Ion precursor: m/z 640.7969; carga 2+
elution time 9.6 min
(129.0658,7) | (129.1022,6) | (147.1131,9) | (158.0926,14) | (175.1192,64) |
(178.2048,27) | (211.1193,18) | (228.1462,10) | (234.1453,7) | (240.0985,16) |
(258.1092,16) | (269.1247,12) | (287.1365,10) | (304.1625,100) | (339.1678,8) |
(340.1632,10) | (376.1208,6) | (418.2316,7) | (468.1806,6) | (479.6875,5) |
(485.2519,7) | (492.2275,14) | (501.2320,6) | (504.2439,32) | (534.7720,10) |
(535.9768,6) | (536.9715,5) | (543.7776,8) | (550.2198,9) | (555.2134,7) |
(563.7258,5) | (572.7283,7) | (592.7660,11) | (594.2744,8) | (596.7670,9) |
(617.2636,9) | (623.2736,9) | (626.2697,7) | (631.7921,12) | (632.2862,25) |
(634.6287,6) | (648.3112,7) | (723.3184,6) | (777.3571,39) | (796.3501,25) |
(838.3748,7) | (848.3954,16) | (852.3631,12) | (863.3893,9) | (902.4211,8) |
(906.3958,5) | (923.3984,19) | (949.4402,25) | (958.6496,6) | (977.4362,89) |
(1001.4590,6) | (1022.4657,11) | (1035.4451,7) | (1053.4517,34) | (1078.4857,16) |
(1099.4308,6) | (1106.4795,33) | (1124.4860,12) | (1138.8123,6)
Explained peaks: y2 (304.16), b8 (977.44), y1 (175.12), b6 (777.36), y8 (1053.45), b9 (1106.48), y4 (504.24), y6 (796.35), a8 (949.44), precursor-17^2+ (632.29), b2-17 (211.12), a9 (1078.49), b7 (848.40), internal EQ-18 (240.10), internal EQ (258.11), y1-17 (158.09), precursor-18^2+ (631.79), b3-17 (340.16), b2 (228.15), y2-17 (287.14), y9-17^2+ (596.77), internal EQYE (550.22), b5 (648.31), y8-18 (1035.45), b4 (485.25), y7-18 (906.40)
Candidate peptides: {"AREQYEAEER": "99%"}
Calculated mass: 1279.5793 Da | Mass error: -0.0 ppm | Explained intensity: 66% | Bond coverage: 7 of 9 | Measured neutral mass: 1279.579 Da

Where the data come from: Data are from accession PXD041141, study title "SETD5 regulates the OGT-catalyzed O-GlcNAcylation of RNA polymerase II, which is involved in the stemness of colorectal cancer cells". Biological source: Homo sapiens. Conditions of this sample: material: cells; genotype: overexpression of Flag-tagged SETD5 and OGT; treatment: Thiamet-G (OGA inhibitor); extract: anti-FLAG immunoprecipitation, SETD5 gel band in-gel tryptic digest. Protease used: trypsin. Mass spectrometer: Orbitrap Fusion Lumos. Fragmentation method: HCD.